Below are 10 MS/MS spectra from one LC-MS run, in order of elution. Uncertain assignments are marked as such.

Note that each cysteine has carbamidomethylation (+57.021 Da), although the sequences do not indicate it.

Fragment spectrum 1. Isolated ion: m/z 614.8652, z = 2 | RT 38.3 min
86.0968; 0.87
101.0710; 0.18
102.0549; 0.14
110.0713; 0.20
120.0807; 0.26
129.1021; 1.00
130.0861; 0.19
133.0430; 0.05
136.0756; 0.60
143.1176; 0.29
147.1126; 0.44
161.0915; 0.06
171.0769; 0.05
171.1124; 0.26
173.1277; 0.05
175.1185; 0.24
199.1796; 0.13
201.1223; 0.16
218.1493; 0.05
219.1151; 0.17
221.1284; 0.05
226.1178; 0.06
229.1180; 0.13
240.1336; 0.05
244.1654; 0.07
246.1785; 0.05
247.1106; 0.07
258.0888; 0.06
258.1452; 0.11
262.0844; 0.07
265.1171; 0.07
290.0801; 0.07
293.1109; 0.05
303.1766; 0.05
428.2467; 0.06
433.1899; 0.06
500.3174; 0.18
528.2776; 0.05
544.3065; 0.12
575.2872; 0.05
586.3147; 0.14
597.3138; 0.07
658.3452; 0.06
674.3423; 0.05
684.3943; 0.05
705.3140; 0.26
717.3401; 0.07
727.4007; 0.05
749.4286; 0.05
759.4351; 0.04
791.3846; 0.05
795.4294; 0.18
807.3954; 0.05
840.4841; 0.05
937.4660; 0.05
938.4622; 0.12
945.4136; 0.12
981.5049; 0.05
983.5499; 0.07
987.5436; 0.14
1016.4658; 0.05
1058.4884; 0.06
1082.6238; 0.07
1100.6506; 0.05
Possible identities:
- KLDLGTNGAIVK, very likely
Formula: C54H97N15O17
Mass error: -2.3 ppm
Cleavages seen: 4 of 11
Observed mass: 1227.716 Da
Fragment annotation: 86.0968 L/I immonium | 129.1021 y1-18 | 130.0861 y1-17 | 147.1126 y1 | 246.1785 y2 | 428.2467 y9-17^2+ | 684.3943 y7-18 | 759.4351 y8 | 983.5499 b10 | 987.5436 y10 | 1082.6238 b11

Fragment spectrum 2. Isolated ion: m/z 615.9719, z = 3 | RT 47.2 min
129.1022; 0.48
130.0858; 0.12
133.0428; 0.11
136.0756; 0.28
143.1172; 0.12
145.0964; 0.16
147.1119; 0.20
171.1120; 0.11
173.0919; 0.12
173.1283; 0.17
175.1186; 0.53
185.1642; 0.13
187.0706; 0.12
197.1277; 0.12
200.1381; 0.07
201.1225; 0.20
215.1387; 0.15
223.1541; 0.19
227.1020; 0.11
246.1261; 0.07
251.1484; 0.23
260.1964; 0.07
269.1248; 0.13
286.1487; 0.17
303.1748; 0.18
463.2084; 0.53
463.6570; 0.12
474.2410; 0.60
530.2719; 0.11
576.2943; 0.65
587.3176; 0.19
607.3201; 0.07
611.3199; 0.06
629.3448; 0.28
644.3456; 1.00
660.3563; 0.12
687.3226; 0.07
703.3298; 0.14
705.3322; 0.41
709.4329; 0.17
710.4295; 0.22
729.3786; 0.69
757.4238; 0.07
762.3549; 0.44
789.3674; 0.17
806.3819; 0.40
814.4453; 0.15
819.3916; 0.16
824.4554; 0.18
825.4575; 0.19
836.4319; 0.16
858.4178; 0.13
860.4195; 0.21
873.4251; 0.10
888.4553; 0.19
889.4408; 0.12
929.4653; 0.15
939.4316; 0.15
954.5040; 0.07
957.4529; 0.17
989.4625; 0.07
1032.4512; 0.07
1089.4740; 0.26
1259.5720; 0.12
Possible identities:
- ERPFVCQDGLGIGNQR, near certain
Formula: C77H124N26O25S
Mass error: -0.7 ppm
Cleavages seen: 12 of 15
Observed mass: 1844.894 Da
Fragment annotation: 133.0428 C(cam) immonium | 175.1186 y1 | 269.1248 b2-17 | 286.1487 b2 | 303.1748 y2 | 474.2410 y4 | 530.2719 b4 | 587.3176 y5 | 611.3199 b5-18 | 629.3448 b5 | 644.3456 y6 | 757.4238 y7 | 789.3674 b6 | 814.4453 y8 | 929.4653 y9 | 1032.4512 b8 | 1089.4740 b9 | 1259.5720 b11

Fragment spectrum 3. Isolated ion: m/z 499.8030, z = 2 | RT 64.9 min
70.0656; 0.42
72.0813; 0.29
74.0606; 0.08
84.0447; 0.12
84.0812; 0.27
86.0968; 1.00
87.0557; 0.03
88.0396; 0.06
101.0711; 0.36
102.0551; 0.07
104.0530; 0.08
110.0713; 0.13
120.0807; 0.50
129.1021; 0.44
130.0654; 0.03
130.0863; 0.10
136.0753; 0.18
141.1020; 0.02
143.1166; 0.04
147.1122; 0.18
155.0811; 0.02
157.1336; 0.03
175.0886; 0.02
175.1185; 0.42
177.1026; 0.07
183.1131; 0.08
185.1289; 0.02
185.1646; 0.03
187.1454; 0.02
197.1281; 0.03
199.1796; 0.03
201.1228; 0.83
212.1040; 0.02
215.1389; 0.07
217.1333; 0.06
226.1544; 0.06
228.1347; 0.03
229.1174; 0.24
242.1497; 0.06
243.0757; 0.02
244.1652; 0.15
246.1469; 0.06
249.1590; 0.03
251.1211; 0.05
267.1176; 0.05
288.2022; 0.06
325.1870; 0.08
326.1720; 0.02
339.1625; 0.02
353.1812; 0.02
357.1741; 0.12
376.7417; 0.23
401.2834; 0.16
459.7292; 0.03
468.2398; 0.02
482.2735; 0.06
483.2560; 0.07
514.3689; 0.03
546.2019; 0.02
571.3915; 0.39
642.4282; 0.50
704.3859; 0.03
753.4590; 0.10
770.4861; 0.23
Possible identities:
- DLQAGILIR, near certain
Formula: C44H79N13O13
Mass error: -0.6 ppm
Cleavages seen: 7 of 8
Observed mass: 997.591 Da
Fragment annotation: 84.0447 Q-17 immonium | 86.0968 L/I immonium | 88.0396 a1 | 101.0711 Q immonium | 175.1185 y1 | 201.1228 a2 | 229.1174 b2 | 242.1497 internal-LQ | 288.2022 y2 | 339.1625 b3-18 | 357.1741 b3 | 401.2834 y3 | 514.3689 y4 | 571.3915 y5 | 642.4282 y6 | 753.4590 y7-17 | 770.4861 y7

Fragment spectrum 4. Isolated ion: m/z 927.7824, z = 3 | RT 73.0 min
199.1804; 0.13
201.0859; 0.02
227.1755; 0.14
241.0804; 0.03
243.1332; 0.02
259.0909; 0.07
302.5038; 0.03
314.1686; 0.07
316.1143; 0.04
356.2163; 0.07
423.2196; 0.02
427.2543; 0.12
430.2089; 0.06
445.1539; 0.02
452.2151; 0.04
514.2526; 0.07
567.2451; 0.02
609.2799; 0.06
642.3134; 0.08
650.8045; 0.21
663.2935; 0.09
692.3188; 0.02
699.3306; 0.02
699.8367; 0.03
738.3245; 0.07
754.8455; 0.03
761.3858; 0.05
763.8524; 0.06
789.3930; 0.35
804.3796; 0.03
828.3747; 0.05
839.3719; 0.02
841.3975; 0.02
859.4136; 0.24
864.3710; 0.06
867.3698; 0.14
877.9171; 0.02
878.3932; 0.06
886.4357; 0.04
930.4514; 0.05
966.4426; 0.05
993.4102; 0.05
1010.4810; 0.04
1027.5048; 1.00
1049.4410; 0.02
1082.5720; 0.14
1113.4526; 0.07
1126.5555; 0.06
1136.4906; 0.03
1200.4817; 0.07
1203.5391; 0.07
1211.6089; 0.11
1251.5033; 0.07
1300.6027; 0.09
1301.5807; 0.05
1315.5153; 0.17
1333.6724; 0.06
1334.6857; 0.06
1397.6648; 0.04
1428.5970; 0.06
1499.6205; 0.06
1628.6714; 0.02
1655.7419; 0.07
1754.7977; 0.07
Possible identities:
- LLDHYFPPVEGEEEVPAPVSADENK, near certain
Formula: C125H185N29O43
Mass error: +2.6 ppm
Cleavages seen: 14 of 24
Observed mass: 2780.325 Da
Fragment annotation: 199.1804 a2 | 227.1755 b2 | 241.0804 internal-EE-18 | 259.0909 internal-EE | 316.1143 internal-EGE | 423.2196 internal-PPVE | 430.2089 y8^2+ | 445.1539 internal-EGEE | 514.2526 y10^2+ | 609.2799 internal-PPVEGE | 642.3134 b5 | 663.2935 y6 | 699.3306 b12^2+ | 699.8367 b12^2+ isotope | 754.8455 b13-18^2+ | 763.8524 b13^2+ | 789.3930 b6 | 828.3747 b14^2+ | 841.3975 y8-18 | 859.4136 y8 | 877.9171 b15^2+ | 886.4357 b7 | 930.4514 y9 | 1010.4810 b18^2+ | 1027.5048 y10 | 1082.5720 b9 | 1126.5555 y11 | 1211.6089 b10 | 1397.6648 b12 | 1655.7419 b14 | 1754.7977 b15

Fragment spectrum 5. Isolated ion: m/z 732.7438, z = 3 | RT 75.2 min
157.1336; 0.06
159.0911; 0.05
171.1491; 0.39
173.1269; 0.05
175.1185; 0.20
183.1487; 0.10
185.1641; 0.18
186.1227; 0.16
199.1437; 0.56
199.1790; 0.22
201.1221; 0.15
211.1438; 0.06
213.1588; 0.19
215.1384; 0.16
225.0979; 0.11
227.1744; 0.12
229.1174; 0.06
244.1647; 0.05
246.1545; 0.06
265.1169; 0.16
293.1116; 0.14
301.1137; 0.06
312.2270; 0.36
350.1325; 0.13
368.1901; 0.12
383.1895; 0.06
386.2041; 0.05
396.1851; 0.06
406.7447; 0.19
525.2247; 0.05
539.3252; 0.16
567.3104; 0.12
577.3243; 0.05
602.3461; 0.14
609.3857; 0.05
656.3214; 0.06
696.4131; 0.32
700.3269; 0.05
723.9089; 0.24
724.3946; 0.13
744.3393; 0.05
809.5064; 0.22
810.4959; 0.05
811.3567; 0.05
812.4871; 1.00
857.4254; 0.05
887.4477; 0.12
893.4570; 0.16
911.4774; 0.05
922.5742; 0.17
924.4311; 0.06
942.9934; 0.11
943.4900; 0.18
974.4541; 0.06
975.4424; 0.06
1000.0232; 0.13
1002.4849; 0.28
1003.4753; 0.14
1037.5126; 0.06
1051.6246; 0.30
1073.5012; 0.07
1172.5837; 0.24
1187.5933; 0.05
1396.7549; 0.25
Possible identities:
- VVLVGM(+15.99)GKPEMNIPLGDALVK, likely
- VVLVGMGKPEM(+15.99)NIPLGDALVK, long shot
Positional isomers that this scan does not fully resolve.
Observed mass: 2195.210 Da
Fragment annotation (best match): 171.1491 a2 | 199.1437 b2 | 312.2270 b3 | 383.1895 internal-PLGD | 406.7447 y8^2+ | 567.3104 internal-PLGDAL | 577.3243 y11-17^2+ | 602.3461 y6 | 812.4871 y8 | 893.4570 y17^2+ | 942.9934 y18^2+ | 943.4900 y18^2+ isotope | 1396.7549 y13

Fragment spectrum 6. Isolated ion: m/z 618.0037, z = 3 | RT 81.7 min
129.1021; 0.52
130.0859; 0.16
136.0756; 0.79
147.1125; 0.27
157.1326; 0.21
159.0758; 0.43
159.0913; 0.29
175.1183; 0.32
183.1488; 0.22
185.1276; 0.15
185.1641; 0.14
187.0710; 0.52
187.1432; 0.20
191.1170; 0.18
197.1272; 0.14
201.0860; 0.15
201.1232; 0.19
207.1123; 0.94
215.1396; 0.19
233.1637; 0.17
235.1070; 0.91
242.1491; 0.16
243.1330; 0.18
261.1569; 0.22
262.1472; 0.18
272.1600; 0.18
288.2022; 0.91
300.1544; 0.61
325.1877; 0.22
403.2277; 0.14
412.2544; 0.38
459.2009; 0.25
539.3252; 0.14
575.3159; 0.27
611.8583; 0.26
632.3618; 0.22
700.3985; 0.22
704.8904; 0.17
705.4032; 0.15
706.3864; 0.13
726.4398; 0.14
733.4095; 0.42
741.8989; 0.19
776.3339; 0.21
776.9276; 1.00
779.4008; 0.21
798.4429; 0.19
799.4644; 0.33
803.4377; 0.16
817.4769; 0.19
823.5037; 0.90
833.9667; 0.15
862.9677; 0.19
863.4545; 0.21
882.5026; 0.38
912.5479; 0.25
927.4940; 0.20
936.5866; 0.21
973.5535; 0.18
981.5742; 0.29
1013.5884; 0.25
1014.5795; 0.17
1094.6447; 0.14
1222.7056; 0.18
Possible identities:
- DAISGWGAIVHIIEKDK, near certain
Formula: C84H134N22O25
Mass error: +0.1 ppm
Cleavages seen: 10 of 16
Observed mass: 1850.989 Da
Fragment annotation: 129.1021 y1-18 | 130.0859 y1-17 | 147.1125 y1 | 159.0758 a2 | 159.0913 W immonium | 187.0710 b2 | 242.1491 internal-GAI | 272.1600 a3 | 300.1544 b3 | 539.3252 y9-17^2+ | 611.8583 y11^2+ | 632.3618 y5 | 704.8904 y12^2+ | 733.4095 y13^2+ | 776.9276 y14^2+ | 882.5026 y7 | 981.5742 y8 | 1094.6447 y9 | 1222.7056 y11
Further peaks fit a co-eluting peptide: NPLLVLLPDSR, charge 2, m/z 618.87; its peaks: 175.1183 y1 | 325.1877 b3 | 700.3985 y6 | 799.4644 y7 | 912.5479 y8

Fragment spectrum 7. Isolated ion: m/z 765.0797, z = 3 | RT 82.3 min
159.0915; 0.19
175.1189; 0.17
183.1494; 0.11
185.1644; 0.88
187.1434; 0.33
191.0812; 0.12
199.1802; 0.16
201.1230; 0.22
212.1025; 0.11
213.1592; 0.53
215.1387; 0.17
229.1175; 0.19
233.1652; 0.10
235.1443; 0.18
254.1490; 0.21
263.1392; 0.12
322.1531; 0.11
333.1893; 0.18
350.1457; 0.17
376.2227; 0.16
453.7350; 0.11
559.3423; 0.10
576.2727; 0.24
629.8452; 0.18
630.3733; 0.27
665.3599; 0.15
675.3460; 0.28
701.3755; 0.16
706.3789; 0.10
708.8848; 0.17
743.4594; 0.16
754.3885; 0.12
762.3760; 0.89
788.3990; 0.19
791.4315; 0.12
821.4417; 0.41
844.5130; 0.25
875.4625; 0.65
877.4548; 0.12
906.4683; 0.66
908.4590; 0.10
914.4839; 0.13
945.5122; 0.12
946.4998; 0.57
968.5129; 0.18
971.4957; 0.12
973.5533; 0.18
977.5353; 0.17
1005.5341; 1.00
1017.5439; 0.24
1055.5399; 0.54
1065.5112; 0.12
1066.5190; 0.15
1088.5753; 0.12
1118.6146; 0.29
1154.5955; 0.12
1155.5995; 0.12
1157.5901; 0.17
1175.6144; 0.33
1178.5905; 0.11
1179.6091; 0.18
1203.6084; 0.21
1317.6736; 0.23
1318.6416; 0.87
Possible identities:
- VVLHNIDDVLGTAAISVDQWK, near certain
Formula: C103H165N27O32
Mass error: +2.6 ppm
Cleavages seen: 11 of 20
Observed mass: 2292.217 Da
Fragment annotation: 159.0915 W immonium | 185.1644 internal-VL-28 | 201.1230 internal-IS | 213.1592 internal-VL | 229.1175 internal-ID | 333.1893 y2 | 453.7350 b8^2+ | 576.2727 y4 | 629.8452 b12-18^2+ | 665.3599 b13-18^2+ | 675.3460 y5 | 701.3755 b14-17^2+ | 762.3760 y6 | 791.4315 b7 | 875.4625 y7 | 906.4683 b8 | 946.4998 y8 | 977.5353 a9 | 1005.5341 b9 | 1017.5439 y9 | 1088.5753 y20-18^2+ | 1118.6146 b10 | 1157.5901 y11-18 | 1175.6144 y11

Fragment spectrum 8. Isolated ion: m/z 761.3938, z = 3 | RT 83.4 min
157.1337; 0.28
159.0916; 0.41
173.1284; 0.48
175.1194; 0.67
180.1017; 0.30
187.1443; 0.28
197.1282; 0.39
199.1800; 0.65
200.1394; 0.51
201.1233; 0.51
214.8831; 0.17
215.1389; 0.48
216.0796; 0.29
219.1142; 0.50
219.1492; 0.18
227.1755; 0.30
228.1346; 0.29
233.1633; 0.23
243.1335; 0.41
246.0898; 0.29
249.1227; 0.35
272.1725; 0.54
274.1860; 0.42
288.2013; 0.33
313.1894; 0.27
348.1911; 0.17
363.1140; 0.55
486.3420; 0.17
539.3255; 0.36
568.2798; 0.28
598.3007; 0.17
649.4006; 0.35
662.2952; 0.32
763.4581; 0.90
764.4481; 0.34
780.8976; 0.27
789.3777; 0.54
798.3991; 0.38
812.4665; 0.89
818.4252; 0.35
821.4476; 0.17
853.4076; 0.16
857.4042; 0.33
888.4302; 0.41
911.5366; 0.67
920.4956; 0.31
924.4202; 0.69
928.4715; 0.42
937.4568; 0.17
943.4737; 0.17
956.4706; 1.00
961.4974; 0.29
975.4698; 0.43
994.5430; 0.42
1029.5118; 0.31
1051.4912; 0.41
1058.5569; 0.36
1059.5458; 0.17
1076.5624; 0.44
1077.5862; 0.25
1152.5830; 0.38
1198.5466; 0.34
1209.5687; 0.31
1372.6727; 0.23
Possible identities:
- IAQELENPESLM(+15.99)VYYVVLR, near certain
Formula: C103H164N24O32S
Mass error: -3.0 ppm
Cleavages seen: 9 of 18
Observed mass: 2281.160 Da
Fragment annotation: 157.1337 a2 | 175.1194 y1 | 288.2013 y2 | 313.1894 b3 | 486.3420 y4 | 649.4006 y5 | 798.3991 b7 | 812.4665 y6 | 911.5366 y7 | 1058.5569 y8

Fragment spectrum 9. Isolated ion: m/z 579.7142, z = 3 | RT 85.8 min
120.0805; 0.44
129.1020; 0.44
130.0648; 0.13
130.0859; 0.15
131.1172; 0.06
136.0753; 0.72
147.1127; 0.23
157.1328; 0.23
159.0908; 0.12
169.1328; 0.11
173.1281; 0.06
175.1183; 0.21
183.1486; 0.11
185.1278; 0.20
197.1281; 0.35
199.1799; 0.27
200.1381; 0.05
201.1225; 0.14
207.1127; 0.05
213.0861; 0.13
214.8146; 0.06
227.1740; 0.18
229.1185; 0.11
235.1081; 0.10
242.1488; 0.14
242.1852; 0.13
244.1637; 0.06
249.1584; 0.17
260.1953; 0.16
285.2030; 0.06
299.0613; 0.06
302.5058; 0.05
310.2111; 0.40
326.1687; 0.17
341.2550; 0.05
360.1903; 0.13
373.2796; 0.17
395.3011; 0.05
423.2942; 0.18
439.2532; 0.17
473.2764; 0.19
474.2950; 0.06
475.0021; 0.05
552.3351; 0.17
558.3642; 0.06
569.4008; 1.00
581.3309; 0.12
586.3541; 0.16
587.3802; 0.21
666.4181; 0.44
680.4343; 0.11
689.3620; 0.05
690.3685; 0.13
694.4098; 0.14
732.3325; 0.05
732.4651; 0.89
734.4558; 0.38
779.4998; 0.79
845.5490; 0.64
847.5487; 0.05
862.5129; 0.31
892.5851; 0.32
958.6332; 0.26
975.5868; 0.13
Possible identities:
- LKVPDLLILYPVIIK, near certain
Formula: C87H149N17O19
Mass error: -0.5 ppm
Cleavages seen: 10 of 14
Observed mass: 1736.121 Da
Fragment annotation: 129.1020 y1-18 | 130.0859 y1-17 | 136.0753 Y immonium | 147.1127 y1 | 169.1328 internal-VP-28 | 197.1281 internal-VP | 199.1799 internal-LL-28 | 201.1225 internal-DL-28 | 213.0861 internal-PD | 227.1740 internal-LL | 229.1185 internal-DL | 242.1852 b2 | 260.1953 y2 | 285.2030 y5^2+ | 310.2111 internal-PVI | 326.1687 internal-PDL | 341.2550 b3 | 360.1903 internal-YPV | 373.2796 y3 | 423.2942 internal-PVII | 439.2532 internal-PDLL | 473.2764 internal-LYPV | 552.3351 internal-PDLLI | 569.4008 y5 | 666.4181 b6 | 732.4651 y6 | 779.4998 b7 | 845.5490 y7 | 892.5851 b8 | 958.6332 y8

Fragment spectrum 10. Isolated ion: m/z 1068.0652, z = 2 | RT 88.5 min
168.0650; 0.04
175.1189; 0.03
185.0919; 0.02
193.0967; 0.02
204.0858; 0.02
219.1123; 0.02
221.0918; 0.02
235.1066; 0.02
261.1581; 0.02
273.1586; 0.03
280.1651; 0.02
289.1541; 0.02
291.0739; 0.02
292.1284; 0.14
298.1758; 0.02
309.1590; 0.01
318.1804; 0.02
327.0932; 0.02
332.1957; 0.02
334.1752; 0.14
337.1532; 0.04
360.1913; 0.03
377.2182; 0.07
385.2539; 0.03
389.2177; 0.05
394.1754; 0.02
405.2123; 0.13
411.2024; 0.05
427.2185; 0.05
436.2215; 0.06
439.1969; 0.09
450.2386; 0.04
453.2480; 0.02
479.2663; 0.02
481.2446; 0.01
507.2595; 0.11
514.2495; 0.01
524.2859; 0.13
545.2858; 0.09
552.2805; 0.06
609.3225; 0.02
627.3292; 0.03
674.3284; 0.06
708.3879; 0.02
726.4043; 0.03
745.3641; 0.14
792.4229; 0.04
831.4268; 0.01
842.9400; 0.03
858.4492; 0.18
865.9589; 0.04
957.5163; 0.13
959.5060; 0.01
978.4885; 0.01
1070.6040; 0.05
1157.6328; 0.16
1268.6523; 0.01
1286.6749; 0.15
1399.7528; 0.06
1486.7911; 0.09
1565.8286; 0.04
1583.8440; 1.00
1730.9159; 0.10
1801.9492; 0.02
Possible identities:
- LGYAFPSLESLVLAECPIR, near certain
Formula: C98H155N23O28S
Mass error: +1.2 ppm
Cleavages seen: 15 of 18
Observed mass: 2134.116 Da
Fragment annotation: 175.1189 y1 | 185.0919 internal-PS | 193.0967 internal-GY-28 | 219.1123 internal-AF | 221.0918 internal-GY | 235.1066 internal-YA | 280.1651 internal-PSL-18 | 292.1284 internal-GYA | 298.1758 internal-PSL | 334.1752 b3 | 377.2182 a4 | 385.2539 y3 | 405.2123 b4 | 427.2185 internal-PSLE | 439.1969 internal-GYAF | 514.2495 internal-PSLES | 524.2859 a5 | 545.2858 y4 | 552.2805 b5 | 627.3292 internal-PSLESL | 674.3284 y5 | 745.3641 y6 | 792.4229 y14^2+ | 858.4492 y7 | 865.9589 y15^2+ | 957.5163 y8 | 978.4885 b9 | 1070.6040 y9 | 1157.6328 y10 | 1286.6749 y11 | 1399.7528 y12 | 1486.7911 y13 | 1565.8286 y14-18 | 1583.8440 y14 | 1730.9159 y15 | 1801.9492 y16

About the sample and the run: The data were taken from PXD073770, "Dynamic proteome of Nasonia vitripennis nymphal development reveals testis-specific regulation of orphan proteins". Species sampled: Nasonia vitripennis. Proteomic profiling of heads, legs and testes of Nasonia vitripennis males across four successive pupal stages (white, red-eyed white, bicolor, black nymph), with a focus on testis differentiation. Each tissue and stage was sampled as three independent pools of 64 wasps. Protease: trypsin. Instrument for these spectra: Q Exactive HF.